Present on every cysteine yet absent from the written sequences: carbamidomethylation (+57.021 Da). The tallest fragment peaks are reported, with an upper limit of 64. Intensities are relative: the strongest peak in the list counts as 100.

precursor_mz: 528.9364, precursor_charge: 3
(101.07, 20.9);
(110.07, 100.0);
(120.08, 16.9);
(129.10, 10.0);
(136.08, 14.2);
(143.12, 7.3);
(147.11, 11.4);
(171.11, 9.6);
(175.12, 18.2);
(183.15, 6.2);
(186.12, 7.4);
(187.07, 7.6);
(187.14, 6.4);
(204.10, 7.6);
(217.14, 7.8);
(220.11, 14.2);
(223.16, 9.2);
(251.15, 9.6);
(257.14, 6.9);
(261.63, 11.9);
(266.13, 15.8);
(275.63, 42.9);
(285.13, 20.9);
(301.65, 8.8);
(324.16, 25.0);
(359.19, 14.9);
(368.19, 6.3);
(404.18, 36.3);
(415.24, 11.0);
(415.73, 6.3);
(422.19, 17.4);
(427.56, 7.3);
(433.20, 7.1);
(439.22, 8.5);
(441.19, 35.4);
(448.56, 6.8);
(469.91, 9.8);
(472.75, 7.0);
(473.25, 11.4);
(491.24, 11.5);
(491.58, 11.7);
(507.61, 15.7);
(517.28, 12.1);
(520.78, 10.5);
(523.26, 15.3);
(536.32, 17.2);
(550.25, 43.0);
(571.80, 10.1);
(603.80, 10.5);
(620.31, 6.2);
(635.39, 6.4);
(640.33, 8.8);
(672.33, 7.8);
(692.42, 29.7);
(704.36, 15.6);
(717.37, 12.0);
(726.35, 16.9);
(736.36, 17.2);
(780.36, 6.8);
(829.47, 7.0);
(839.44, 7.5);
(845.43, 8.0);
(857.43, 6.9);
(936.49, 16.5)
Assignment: IGAHM(+15.99)ETHGVTFIR - high, 99%
PTMs: oxidation on M5
Molecular formula: C69H109N21O20S
Monoisotopic mass: 1583.7878 Da
Mass error: -0.3 ppm
Protein: thioredoxin-disulfide reductase (NADPH) (TXNRD3, A0A8V0ZNY0)
Protein positions: 401-414
Protein's organism: Gallus gallus
Observed mass: 1583.787 Da
Residues whose order the peaks leave open: M5-T7, H8-G9, T11-I13
Fragment matches:
* 110.07 = imm. H
* 175.12 = y1
* 536.32 = y4
* 736.36 = y13++
* 120.08 = imm. F
* 266.13 = internal GAH
* 507.61 = precursor-CH4SO+++
* 704.36 = y13-CH4SO++
* 523.26 = precursor-NH3+++
* 491.58 = y13+++ iso1
* 491.24 = y13+++
* 415.24 = y7++
* 603.80 = y10++
* 571.80 = y10-CH4SO++
* 171.11 = b2
* 640.33 = y11-CH4SO++
* 672.33 = y11++
* 143.12 = a2
* 829.47 = y7
* 448.56 = y11+++
* 635.39 = y5

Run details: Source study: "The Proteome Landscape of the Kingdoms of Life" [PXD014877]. The sample: organism: Gallus gallus; fraction: high-pH fraction 7. Protein digestion was performed with trypsin. Spectra from Q Exactive, fragmentation method HCD.